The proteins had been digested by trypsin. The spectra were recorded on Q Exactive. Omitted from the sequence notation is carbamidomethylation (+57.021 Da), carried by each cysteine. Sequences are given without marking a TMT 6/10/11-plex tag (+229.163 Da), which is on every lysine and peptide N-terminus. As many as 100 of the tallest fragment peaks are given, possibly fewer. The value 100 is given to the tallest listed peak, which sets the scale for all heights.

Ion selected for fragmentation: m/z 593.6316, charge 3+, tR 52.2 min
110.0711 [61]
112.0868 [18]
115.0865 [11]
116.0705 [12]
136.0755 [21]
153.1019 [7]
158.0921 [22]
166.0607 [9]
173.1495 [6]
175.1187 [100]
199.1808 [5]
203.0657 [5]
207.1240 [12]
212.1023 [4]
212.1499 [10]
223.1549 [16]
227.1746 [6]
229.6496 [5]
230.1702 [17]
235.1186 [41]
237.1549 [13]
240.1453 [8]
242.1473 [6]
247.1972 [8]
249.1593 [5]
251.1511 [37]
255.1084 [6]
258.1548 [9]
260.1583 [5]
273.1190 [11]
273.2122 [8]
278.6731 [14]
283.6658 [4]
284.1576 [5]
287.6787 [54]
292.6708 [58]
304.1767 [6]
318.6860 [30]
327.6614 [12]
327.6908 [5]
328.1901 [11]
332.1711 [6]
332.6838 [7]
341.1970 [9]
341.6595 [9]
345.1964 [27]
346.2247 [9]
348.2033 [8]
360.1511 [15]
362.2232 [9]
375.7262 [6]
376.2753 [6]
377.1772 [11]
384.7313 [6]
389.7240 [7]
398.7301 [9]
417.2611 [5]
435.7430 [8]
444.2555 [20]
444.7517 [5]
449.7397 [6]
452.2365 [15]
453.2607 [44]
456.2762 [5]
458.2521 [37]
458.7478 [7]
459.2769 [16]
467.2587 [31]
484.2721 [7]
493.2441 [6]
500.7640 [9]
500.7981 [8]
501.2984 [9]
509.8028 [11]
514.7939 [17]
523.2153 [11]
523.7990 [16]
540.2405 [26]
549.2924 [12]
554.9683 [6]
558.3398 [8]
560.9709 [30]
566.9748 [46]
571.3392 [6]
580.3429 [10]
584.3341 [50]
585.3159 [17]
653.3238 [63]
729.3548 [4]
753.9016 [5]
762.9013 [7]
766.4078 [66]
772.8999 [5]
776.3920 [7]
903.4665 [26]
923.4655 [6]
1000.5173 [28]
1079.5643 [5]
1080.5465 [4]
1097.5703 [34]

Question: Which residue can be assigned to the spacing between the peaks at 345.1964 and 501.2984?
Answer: gap=156.1020; residue=arginine (R); residue mass=156.1011

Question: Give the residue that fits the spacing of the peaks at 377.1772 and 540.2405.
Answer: Difference 163.0633, in line with tyrosine (Y) (residue mass 163.0633).

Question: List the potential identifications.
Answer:
#1 DRT[Phospho]PPHLLYSDR [99%]

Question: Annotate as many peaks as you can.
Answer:
110.0711	H immonium
112.0868	R-NH3 immonium
136.0755	Y immonium
158.0921	y(1)-NH3
175.1187	y(1)
199.1808	internal-LL-CO
203.0657	internal-SD
207.1240	internal-PH-CO
227.1746	internal-LL
230.1702	whole tag
235.1186	internal-PH
242.1473	b(2)-H2O^2
251.1511	b(2)^2
273.1190	y(2)-NH3
292.6708	b(3)-H3PO4^2
332.1711	internal-PPH
341.1970	b(4)-H3PO4^2
341.6595	b(3)^2
345.1964	b(1)
348.2033	internal-PHL
360.1511	y(3)-NH3
377.1772	y(3)
389.7240	b(5)-H3PO4^2
452.2365	y(7)^2
458.2521	b(6)-H3PO4^2
484.2721	b(2)-NH3
500.7640	y(8)^2
501.2984	b(2)
514.7939	b(7)-H3PO4^2
523.2153	y(4)-NH3
540.2405	y(4)
549.2924	y(9)^2
558.3398	internal-PPHLL
560.9709	parent-H3PO4^3
571.3392	b(8)-H3PO4^2
584.3341	b(3)-H3PO4
653.3238	y(5)
753.9016	b(11)-H3PO4^2
766.4078	y(6)
903.4665	y(7)
1000.5173	y(8)
1079.5643	y(9)-H2O
1080.5465	y(9)-NH3
1097.5703	y(9)

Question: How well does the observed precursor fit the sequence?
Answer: The m/z should be 593.6311 in theory, so the error is +0.8 ppm.